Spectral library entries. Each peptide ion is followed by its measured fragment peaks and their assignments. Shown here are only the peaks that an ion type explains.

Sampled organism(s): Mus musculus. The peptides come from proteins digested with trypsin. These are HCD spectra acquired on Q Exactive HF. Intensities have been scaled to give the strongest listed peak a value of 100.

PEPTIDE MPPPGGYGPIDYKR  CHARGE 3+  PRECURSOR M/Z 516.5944
-----
moz 136.076, height 100, id Imm-Y
moz 158.093, height 16, id y1-NH3
moz 175.119, height 87, id y1
moz 201.105, height 33, id a2
moz 212.102, height 22, id int PGG
moz 229.100, height 15, id b2
moz 233.642, height 16, id y3++
moz 303.214, height 15, id y2
moz 396.225, height 15, id y6++
moz 424.735, height 15, id y7++
moz 466.279, height 54, id y3
moz 529.241, height 21, id int PPGGYG
moz 581.305, height 43, id y4
moz 611.814, height 45, id y11++
moz 660.341, height 75, id y12++
moz 694.387, height 17, id y5
moz 791.445, height 26, id y6
moz 848.462, height 34, id y7
moz 1125.569, height 17, id y10
moz 1222.626, height 14, id y11
-----
P(correct): 0.99

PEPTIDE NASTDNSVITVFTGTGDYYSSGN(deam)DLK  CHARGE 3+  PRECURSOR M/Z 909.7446
-----
moz 120.081, height 100, id Imm-F
moz 129.103, height 58, id y1-H2O
moz 130.087, height 38, id y1-NH3
moz 136.076, height 74, id Imm-Y
moz 141.066, height 24, id int AS-H2O
moz 147.113, height 60, id y1
moz 158.093, height 67, id a2
moz 159.077, height 16, id int AS
moz 169.061, height 45, id b2-NH3
moz 173.129, height 23, id int TV-CO
moz 186.088, height 65, id b2
moz 197.129, height 20, id int IT-H2O
moz 201.124, height 24, id int TV
moz 215.139, height 13, id int IT
moz 221.129, height 13, id int FT-CO
moz 231.113, height 15, id int FT-H2O
moz 249.124, height 17, id int FT
moz 260.197, height 86, id y2
moz 375.225, height 29, id y3
moz 490.254, height 16, id y4
moz 547.273, height 28, id y5
moz 634.307, height 31, id y6
moz 721.338, height 57, id y7
moz 772.309, height 13, id b8-NH3
moz 884.400, height 41, id y8
moz 985.469, height 14, id b10-H2O
moz 1047.468, height 22, id y9
moz 1219.511, height 25, id y11
moz 1377.584, height 19, id y13
moz 1478.636, height 13, id y14
-----
P(correct): 0.98